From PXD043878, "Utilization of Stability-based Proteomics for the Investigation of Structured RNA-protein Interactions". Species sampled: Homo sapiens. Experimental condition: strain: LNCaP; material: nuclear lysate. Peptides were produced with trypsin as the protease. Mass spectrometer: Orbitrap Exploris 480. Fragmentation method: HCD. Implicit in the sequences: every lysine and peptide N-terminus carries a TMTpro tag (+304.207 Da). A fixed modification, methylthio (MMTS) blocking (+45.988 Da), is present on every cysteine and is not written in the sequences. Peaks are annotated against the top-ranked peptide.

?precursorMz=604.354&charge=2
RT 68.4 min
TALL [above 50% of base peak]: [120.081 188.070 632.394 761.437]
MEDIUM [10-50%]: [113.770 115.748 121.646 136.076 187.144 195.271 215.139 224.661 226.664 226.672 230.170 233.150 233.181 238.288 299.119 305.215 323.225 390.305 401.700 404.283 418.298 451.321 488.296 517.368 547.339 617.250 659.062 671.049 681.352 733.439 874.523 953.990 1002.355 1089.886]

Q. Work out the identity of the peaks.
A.
y2: 233.15
b1: 404.28
b2: 517.37
b3: 632.39
b4: 761.44
b5: 874.52
y2-H2O: 215.14
a4: 733.44
tag ion: 305.22

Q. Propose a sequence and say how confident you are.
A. VLDELTLT - near certain